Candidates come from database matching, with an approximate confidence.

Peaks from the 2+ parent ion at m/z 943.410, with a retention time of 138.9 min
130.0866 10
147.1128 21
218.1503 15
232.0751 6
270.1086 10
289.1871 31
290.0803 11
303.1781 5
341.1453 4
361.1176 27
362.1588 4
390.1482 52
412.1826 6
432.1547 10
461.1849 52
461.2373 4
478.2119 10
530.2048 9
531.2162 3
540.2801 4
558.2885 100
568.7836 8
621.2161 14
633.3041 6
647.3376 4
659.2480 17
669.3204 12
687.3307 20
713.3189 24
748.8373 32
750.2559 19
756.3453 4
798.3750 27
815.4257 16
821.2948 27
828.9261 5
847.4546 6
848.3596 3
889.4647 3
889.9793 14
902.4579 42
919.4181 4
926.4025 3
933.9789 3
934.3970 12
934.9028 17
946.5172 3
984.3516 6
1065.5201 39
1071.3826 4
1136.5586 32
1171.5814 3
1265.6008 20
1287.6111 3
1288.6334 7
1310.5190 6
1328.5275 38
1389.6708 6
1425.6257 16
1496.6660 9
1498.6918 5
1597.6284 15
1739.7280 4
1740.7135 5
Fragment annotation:
- y1, 147.1128
- y2, 218.1503
- y3, 289.1871
- y5, 461.2373
- y6, 558.2885
- y7, 687.3307
- y8, 815.4257
- y9, 902.4579
- y10, 1065.5201
- y11, 1136.5586
- y11++, 568.7836
- y12, 1265.6008
- y12++, 633.3041
- y13, 1425.6257
- y13++, 713.3189
- y14, 1496.6660
- y14++, 748.8373
- y15++, 798.3750
- b3, 390.1482
- b4, 461.1849
- b5, 621.2161
- b6, 750.2559
- b7, 821.2948
- b8, 984.3516
- b9, 1071.3826
- b11, 1328.5275
- b14, 1597.6284
- y1-NH3, 130.0866
- y6-H2O, 540.2801
- y7-H2O, 669.3204
- b11-H2O, 1310.5190
- parent-H2O++, 934.3970
- parent-NH3++, 934.9028
- AC[Carbamidomethyl] internal, 232.0751
- PGD internal, 270.1086
- C[Carbamidomethyl]E internal, 290.0803
- PGDA internal, 341.1453
- AC[Carbamidomethyl]E internal, 361.1176
- PGDAA internal, 412.1826
- AC[Carbamidomethyl]EA internal, 432.1547
- FVAC[Carbamidomethyl] internal, 478.2119
Suggested sequence: C[Pyro-carbamidomethyl]FVAC[Carbamidomethyl]EAYSKEPGDAAK
Confidence in the match: medium, 75%
Alternatives: none
Precursor neutral mass: 1884.805 Da

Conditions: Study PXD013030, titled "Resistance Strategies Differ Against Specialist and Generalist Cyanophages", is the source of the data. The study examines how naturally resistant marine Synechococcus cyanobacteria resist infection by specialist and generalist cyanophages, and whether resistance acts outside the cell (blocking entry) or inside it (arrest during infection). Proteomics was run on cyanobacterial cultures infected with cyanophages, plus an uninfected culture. Experimental condition: organism: Synechococcus; treatment: cyanophage infection. Proteolysis: trypsin. The spectra come from Q Exactive, and fragmentation was by HCD.